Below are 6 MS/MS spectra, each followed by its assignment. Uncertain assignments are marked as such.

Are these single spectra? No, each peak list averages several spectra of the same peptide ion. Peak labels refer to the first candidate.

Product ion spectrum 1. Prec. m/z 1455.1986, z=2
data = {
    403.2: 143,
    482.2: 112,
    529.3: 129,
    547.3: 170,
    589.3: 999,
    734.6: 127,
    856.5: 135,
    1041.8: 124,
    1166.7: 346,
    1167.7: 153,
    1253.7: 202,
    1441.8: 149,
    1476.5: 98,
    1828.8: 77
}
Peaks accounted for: y7 at 856.5 | y11 at 1166.7 | y12 +S at 1253.7 | y14 +ST at 1441.8 | y17 +EEE at 1828.8 | b6 at 547.3 | b6-18 at 529.3 | y11 iso1 at 1167.7
Best hit: ATTSDAAPVAPVEEESTSPAAAEEEPPKK, probability 60%

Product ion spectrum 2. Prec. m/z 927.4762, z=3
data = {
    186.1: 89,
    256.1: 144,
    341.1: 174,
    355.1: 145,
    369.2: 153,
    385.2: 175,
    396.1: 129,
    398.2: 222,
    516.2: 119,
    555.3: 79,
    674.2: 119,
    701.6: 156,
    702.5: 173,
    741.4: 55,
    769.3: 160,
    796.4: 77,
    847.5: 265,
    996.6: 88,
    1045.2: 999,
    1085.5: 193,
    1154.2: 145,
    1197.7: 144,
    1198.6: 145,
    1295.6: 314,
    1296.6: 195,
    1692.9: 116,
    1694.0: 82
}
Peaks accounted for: y6 at 674.2 | y11 at 1085.5 | y12 +L at 1198.6 | y13 +P at 1295.6 | y16 +PYH at 1692.9 | y19^2 +SVI at 996.6 | y20^2 +P at 1045.2 | y22^2 +AF at 1154.2 | y23^2 +S at 1197.7 | y3-18 at 355.1 | b3-18 at 256.1 | b4-18 at 369.2 | y13 iso1 at 1296.6 | y16 iso1 at 1694.0
Best hit: EGSLSAFPSVIPYHPLPAGVSVSDEPK, probability 90%

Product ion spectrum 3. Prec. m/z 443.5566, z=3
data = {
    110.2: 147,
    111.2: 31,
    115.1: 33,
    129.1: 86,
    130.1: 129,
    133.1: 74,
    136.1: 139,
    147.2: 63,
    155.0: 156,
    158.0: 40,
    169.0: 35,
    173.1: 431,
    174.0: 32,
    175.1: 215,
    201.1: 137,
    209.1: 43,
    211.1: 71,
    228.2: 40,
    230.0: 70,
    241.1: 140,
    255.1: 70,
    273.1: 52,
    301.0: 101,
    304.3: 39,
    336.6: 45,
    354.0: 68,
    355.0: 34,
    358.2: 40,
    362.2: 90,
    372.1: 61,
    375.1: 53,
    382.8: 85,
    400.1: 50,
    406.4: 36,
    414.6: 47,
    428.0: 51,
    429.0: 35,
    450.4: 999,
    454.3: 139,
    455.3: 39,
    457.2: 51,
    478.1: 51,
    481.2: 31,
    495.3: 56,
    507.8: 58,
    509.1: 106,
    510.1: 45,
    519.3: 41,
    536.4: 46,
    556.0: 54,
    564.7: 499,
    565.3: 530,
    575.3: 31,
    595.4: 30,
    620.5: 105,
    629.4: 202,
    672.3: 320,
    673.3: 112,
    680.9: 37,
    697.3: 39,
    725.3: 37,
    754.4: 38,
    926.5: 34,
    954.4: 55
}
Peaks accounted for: y1 +R at 175.1 | y2 +E at 304.3 | y3 +A at 375.1 | y5 +SL at 575.3 | y6 +P at 672.3 | y8^2 +AR at 450.4 | y9^2 +D at 507.8 | y10^2 +G at 536.4 | y11^2 +G at 564.7 | y12^2 +E at 629.4 | b2 +AE at 201.1 | b8 at 754.4 | b10 +SL at 954.4 | y12-18^2 at 620.5 | a2 at 173.1 | a3 at 230.0 | y6 iso1 at 673.3
Best hit: AEGGDARPSLAER, probability 99%

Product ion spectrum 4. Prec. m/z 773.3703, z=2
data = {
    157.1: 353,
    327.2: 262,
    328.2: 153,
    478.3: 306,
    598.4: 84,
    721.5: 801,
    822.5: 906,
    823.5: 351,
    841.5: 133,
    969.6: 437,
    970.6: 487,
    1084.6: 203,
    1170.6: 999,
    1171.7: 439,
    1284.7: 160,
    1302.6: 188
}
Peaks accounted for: y7 at 721.5 | y8 +T at 822.5 | y9 +F at 969.6 | y11 +SN at 1170.6 | b12 at 1302.6 | b12-18 at 1284.7 | y8 iso1 at 823.5 | y11 iso1 at 1171.7
Best hit: DFLSNFTGPHGEPK, probability 90%

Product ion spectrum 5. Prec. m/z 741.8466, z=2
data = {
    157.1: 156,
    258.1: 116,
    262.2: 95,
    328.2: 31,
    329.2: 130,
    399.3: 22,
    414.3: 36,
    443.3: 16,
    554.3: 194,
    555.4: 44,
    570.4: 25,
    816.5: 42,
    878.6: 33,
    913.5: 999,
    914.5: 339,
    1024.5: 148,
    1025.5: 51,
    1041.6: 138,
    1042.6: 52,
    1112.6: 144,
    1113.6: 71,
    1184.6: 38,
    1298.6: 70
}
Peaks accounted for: y2 +SR at 262.2 | y4 +YE at 554.3 | y6 +FD at 816.5 | y7 +P at 913.5 | y8 +Q at 1041.6 | y9 +A at 1112.6 | y11 +DA at 1298.6 | b6 at 570.4 | y8-17 at 1024.5 | a5 at 414.3 | a2 or y1-18 at 157.1 | y4 iso1 at 555.4 | y7 iso1 at 914.5 | y8-17 iso1 at 1025.5 | y8 iso1 at 1042.6 | y9 iso1 at 1113.6
Best hit: ALDAAQPFDYESR, probability 99%

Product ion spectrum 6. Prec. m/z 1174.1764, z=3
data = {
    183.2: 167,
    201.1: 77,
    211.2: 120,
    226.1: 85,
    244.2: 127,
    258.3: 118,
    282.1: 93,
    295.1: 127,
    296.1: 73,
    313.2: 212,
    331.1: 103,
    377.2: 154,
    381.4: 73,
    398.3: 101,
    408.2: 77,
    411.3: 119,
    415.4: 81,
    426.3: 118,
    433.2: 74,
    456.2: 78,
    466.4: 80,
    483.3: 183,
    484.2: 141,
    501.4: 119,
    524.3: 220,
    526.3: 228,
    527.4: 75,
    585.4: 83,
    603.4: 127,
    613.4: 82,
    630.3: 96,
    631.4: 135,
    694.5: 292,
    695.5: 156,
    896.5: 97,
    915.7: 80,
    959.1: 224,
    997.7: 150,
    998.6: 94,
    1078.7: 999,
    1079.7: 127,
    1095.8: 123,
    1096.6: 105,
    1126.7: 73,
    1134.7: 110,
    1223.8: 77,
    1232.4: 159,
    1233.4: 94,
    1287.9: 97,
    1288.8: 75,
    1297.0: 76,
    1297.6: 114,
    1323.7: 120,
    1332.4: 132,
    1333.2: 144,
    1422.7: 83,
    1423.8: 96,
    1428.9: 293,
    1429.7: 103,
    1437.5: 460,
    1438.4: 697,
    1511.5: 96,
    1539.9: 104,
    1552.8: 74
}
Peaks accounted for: y3 +TEK at 377.2 | y4 +F at 524.3 | y6 +GI at 694.5 | y8 +SD at 896.5 | y9 +T at 997.7 | y10 +H at 1134.7 | y13 +NSS at 1422.7 | y16^2 +DYE at 915.7 | y20^2 at 1095.8 | y23^2 +DSA at 1232.4 | y24^2 +E at 1297.0 | y25^2 +A at 1332.4 | y27^2 +PL at 1437.5 | b2 +EN at 244.2 | b3 +S at 331.1 | b5 +LG at 501.4 | y2-18 at 258.3 | y23-17^2 at 1223.8 | b2-18 at 226.1 | b3-18 at 313.2 | b4-18 at 426.3 | b5-18 at 483.3 | b6-18 at 630.3 | y6 iso1 at 695.5 | y9 iso1 at 998.6
Best hit: ENSLGFPLAEDSAGSTDDYENSSHTSDGIFTEK, probability 99%

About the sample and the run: Sample organism: Zea mays. Fragmentation technique: HCD. MS2 resolution: low (0.5 m/z tolerance).